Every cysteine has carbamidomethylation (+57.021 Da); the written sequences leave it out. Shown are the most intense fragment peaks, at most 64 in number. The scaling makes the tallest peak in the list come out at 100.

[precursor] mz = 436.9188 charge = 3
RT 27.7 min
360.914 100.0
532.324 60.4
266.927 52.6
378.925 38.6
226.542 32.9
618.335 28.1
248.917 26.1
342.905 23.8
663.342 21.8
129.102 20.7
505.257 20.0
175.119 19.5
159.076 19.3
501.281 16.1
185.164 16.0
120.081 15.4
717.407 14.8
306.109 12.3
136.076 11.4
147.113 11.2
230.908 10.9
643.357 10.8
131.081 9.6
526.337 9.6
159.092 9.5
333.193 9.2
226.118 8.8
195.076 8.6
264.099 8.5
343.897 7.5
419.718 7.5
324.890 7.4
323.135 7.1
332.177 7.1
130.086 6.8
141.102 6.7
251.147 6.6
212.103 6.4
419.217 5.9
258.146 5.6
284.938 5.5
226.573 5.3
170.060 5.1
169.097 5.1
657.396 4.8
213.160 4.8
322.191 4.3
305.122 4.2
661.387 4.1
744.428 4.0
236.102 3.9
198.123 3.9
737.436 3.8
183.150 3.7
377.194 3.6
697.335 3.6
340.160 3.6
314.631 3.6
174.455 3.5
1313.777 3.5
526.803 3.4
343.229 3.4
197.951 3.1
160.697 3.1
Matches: unidentified
Neutral mass: 1307.735 Da

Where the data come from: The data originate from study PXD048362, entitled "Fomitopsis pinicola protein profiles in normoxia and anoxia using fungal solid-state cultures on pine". Sample source (organism): Fomitopsis pinicola. Proteolysis was carried out with trypsin. Instrument used: Orbitrap Exploris 480.